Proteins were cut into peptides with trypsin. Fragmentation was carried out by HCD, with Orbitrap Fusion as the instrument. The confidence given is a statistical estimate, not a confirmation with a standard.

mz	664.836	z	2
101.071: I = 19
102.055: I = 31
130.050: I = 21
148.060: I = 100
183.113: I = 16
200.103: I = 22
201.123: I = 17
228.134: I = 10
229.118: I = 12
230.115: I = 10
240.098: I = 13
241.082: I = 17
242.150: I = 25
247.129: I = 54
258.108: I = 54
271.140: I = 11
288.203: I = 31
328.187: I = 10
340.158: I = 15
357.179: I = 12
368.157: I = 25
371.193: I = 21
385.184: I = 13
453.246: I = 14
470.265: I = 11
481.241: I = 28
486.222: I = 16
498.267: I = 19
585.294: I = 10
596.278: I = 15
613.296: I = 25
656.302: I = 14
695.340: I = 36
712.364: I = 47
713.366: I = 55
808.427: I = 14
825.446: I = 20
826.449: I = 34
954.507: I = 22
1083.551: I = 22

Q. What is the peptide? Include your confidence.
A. AGAANLDVIQEVE - secure, 99%

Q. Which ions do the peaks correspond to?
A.
a2: 101.071
imm(E): 102.055
y1-H2O: 130.050
y1: 148.060
b3: 200.103
NL internal: 228.134
y2-H2O: 229.118
QE-CO internal: 230.115
QE-H2O internal: 240.098
IQ internal: 242.150
y2: 247.129
QE internal: 258.108
b4: 271.140
LDV internal: 328.187
QEV internal: 357.179
b5-NH3: 368.157
IQE internal: 371.193
b5: 385.184
b6-NH3: 481.241
y4-H2O: 486.222
b6: 498.267
b7: 613.296
b8-NH3: 695.340
b8: 712.364
b9-NH3: 808.427
b9: 825.446

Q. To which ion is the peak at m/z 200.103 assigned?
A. That's b3 at m/z 200.103, in other words the first 3 residues (AGA), charge 1+.

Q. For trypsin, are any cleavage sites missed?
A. Zero missed sites.

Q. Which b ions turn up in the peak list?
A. b3, b4, b5, b6, b7, b8 and b9.